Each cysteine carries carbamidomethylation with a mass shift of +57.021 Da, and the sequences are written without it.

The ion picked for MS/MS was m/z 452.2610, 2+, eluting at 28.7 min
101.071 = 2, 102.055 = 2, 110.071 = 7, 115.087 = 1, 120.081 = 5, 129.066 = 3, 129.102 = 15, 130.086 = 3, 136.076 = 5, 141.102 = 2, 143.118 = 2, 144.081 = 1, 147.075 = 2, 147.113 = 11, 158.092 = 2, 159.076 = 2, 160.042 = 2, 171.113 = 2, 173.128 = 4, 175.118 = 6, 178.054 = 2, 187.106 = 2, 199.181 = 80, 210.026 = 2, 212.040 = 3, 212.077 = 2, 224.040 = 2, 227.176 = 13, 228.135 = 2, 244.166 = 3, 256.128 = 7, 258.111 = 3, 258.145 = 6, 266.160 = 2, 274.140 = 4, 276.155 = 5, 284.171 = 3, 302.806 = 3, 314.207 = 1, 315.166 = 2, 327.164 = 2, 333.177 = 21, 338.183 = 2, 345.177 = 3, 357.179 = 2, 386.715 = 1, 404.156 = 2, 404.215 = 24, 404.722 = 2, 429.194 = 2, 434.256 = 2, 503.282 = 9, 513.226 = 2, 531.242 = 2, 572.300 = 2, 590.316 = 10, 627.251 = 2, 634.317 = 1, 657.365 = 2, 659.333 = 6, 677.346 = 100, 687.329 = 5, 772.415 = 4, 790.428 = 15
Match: LLSSVAGEK
Assignment confidence: 0.99
Modified residues: none
Chemical formula: C39H70N10O14
Error: +0.2 ppm
Explained intensity: 81%
Fragment annotation: int. AG-CO 101.071, Imm-E 102.055, int. AG 129.066, y1-H2O 129.102, y1-NH3 130.086, int. VA-CO 143.118, y1 147.113, int. VA 171.113, int. SV 187.106, a2 199.181, b2 227.176, int. VAG 228.135, int. SSV-H2O 256.128, int. AGE 258.111, y2-H2O 258.145, int. SSV 274.140, y2 276.155, b3 314.207, y3-H2O 315.166, y3 333.177, int. SSVA 345.177, int. VAGE 357.179, y8-H2O^2+ 386.715, y4 404.215, y5 503.282, y6-H2O 572.300, y6 590.316, y7-H2O 659.333, y7 677.346, y8-H2O 772.415, y8 790.428

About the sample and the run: Proteolytic enzyme: trypsin.